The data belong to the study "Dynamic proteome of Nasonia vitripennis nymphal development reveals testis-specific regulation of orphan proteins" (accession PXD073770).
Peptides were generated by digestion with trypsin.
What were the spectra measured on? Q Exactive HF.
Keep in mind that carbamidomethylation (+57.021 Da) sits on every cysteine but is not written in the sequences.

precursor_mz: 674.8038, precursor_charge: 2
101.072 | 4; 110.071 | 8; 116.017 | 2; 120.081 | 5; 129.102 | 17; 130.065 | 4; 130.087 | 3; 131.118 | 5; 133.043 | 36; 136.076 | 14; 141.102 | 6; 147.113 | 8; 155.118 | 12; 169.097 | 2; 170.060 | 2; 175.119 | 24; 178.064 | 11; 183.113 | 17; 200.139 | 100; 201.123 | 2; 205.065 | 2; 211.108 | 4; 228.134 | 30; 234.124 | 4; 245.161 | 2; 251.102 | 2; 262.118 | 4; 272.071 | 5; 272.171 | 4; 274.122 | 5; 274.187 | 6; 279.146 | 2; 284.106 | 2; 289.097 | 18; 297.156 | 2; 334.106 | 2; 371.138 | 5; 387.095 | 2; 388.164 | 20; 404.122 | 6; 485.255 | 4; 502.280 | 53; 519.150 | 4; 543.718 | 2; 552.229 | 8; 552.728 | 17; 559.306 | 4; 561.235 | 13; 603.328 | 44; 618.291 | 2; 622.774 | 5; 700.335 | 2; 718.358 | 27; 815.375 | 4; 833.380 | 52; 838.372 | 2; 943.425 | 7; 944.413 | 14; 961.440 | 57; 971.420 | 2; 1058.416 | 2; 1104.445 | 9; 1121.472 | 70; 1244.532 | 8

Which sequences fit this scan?
NLCQDDTPMVR
Probability: 99%
Other contenders: none in contention

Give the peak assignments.
175.119 is y1 +R; 274.187 is y2 +V; 502.280 is y4 +PM; 603.328 is y5 +T; 718.358 is y6 +D; 833.380 is y7 +D; 961.440 is y8 +Q; 1121.472 is y9 +C; 561.235 is y9++; 228.134 is b2 +NL; 388.164 is b3 +C; 485.255 is y4-NH3; 815.375 is y7-H2O; 943.425 is y8-H2O; 944.413 is y8-NH3; 1104.445 is y9-NH3; 552.229 is y9-H2O++; 552.728 is y9-NH3++; 211.108 is b2-NH3; 371.138 is b3-NH3; 200.139 is a2; 274.122 is internal LC; 289.097 is internal CQ; 404.122 is internal CQD; 519.150 is internal CQDD; 101.072 is imm. Q; 133.043 is imm. C(cam)

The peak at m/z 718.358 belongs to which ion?
m/z 718.358 corresponds to y6, i.e. the last 6 residues (DTPMVR), charge 1+.

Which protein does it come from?
Protein phosphatase PP2A regulatory subunit A (100117468, A0A7M7T7M8), residues 174 to 184.

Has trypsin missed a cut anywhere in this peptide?
There are none.